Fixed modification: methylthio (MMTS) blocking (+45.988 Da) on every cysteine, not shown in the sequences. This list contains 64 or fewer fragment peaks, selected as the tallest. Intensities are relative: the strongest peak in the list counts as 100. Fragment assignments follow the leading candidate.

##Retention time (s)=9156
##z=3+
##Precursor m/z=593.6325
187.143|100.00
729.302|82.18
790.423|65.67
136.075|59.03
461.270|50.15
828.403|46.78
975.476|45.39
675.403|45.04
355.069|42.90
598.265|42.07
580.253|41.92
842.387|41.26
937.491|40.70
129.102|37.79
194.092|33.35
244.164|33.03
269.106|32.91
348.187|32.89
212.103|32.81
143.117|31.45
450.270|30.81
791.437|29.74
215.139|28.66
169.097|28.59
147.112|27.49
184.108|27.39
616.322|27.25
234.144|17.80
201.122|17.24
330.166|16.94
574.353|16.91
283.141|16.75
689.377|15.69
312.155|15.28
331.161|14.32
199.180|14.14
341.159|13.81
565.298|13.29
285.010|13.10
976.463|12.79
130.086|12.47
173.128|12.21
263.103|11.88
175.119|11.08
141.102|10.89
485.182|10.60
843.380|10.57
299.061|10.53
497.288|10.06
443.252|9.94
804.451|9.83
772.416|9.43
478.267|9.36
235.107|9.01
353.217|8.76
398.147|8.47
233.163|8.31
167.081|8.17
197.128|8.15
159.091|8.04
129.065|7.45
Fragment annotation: 147.112 [y1+], 234.144 [y2+], 348.187 [y3+], 461.270 [y4+], 574.353 [y5+], 675.403 [y6+], 790.423 [y7+], 937.491 [y8+], 269.106 [b2+], 398.147 [b3+], 485.182 [b4+], 598.265 [b5+], 729.302 [b6+], 842.387 [b7+], 129.102 [y1-H2O+], 130.086 [y1-NH3+], 331.161 [y3-NH3+], 772.416 [y7-H2O+], 580.253 [b5-H2O+], 312.155 [ESI-H2O internal], 330.166 [ESI internal], 443.252 [DTLL internal]
Candidates, best first:
1. MHESIMLFDTLLNSK, almost certain, 99%
Formula: C78H127N19O24S2 | Calculated monoisotopic mass: 1777.8743 Da | Bonds covered: 13 of 14 | Protein's organism: Saccharomyces cerevisiae | Neutral mass: 1777.876 Da | Residues the ladder does not order: M1-H2

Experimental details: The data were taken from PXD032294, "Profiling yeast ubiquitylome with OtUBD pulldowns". Sample from Saccharomyces cerevisiae. Sample conditions: material: whole cell lysate, affinity pulldown eluate; medium: YPD; time: mid-exponential phase. The digestion used trypsin. Measurements were performed with Q Exactive as the instrument.